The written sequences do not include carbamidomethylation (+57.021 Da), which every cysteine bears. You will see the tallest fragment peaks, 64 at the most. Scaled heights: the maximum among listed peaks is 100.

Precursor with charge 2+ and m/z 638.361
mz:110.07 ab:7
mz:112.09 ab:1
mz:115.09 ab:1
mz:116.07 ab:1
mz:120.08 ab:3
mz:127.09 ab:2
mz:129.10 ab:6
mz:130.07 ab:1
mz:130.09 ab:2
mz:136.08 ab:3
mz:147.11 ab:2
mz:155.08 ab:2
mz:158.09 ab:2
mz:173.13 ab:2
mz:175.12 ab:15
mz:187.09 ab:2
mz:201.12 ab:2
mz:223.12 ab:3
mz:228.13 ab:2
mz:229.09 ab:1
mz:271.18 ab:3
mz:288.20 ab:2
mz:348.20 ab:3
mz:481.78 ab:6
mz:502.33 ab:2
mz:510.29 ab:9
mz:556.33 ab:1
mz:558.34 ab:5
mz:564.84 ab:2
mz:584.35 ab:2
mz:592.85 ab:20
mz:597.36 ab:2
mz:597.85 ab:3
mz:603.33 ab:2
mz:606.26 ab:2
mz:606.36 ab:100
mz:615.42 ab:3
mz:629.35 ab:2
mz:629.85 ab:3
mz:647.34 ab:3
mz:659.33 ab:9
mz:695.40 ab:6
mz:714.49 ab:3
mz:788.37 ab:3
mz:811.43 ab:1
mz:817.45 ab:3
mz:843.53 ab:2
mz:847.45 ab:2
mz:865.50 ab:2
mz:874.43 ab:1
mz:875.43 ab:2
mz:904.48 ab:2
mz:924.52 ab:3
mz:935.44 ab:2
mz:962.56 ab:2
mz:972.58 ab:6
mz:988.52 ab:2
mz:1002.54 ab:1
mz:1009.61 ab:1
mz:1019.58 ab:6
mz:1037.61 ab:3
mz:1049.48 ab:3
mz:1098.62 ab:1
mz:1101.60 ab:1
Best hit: M(+15.99)REEVITLIR
Chance of being right: 0.99
Modified residues: oxidation on M1 | Chemical formula: C54H98N16O17S | Share of listed intensity explained: 53% | Backbone bonds with an ion: 9 of 9 | Organism: Homo sapiens | Stretches of unproven order: none
Marked peaks: immonium R-NH3 at 112.09 | y1-NH3 at 158.09 | y1 at 175.12 | y2-NH3 at 271.18 | y2 at 288.20 | y4 at 502.33 | y9-NH3^2 at 556.33 | y9^2 at 564.84 | precursor-CH4SO^2 at 606.36 | y5 at 615.42 | precursor-H2O^2 at 629.35 | precursor-NH3^2 at 629.85 | y6 at 714.49 | b7-CH4SO at 811.43 | y7 at 843.53 | b7 at 875.43 | b8-CH4SO at 924.52 | y8 at 972.58 | b8 at 988.52 | b9-CH4SO at 1037.61 | b9 at 1101.60

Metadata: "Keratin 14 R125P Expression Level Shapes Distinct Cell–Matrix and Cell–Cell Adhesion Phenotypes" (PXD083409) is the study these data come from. The sample material stems from Homo sapiens. Recorded for this sample: material: integrin adhesion complexes from keratinocytes; time: 72 h culture; extract: DTBP-crosslinked integrin adhesion complex isolation, in-gel trypsin digestion. Protease used: trypsin. Note that the instrument was Q Exactive HF.